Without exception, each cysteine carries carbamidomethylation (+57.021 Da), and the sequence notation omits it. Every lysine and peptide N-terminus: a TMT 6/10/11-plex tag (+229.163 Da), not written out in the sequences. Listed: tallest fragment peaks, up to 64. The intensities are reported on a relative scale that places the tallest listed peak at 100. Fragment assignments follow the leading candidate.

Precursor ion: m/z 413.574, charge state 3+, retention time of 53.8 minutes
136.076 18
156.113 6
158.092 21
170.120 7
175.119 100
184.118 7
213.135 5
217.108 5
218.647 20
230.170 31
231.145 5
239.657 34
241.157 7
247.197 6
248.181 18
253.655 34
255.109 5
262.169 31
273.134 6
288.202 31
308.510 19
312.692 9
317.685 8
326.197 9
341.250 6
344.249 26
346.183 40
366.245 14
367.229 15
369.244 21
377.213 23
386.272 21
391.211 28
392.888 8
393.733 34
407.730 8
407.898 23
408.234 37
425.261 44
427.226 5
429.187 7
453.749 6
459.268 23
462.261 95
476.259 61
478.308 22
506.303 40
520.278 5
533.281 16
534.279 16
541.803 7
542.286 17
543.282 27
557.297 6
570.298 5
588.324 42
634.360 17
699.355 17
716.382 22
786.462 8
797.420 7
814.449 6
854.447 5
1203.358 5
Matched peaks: imm(Y) (136.076) | y1-NH3 (158.092) | y1 (175.119) | y3²⁺ (213.135) | cleaved tag (230.170) | b2-NH3²⁺ (253.655) | b2²⁺ (262.169) | y2 (288.202) | b3-NH3²⁺ (317.685) | b3²⁺ (326.197) | b1 (386.272) | b4²⁺ (407.730) | prec-NH3³⁺ (407.898) | y3-NH3 (408.234) | y3 (425.261) | y6²⁺ (427.226) | internal HQY (429.187) | b5²⁺ (476.259) | b2-NH3 (506.303) | y4 (588.324) | b3-NH3 (634.360) | y5-NH3 (699.355) | y5 (716.382) | a4 (786.462) | b4-NH3 (797.420) | b4 (814.449)
Best candidate: RHQYHIR, confident
Formula: C52[13C]4H88N19[15N]O12 | Matched intensity: 51% | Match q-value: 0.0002 | Taxon: Homo sapiens | Observed mass: 1237.700 Da

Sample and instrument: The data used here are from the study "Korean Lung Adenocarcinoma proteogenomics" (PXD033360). In terms of species, the sample is from Homo sapiens. Conditions of this sample: material: lung tissue; clinical group: never-smoker lung adenocarcinoma without EGFR or ALK alteration; extract: tryptic peptides, high-pH reversed-phase fraction, global proteome; fraction: 10. Digest: trypsin. Fragmentation by HCD; spectra measured on Q Exactive.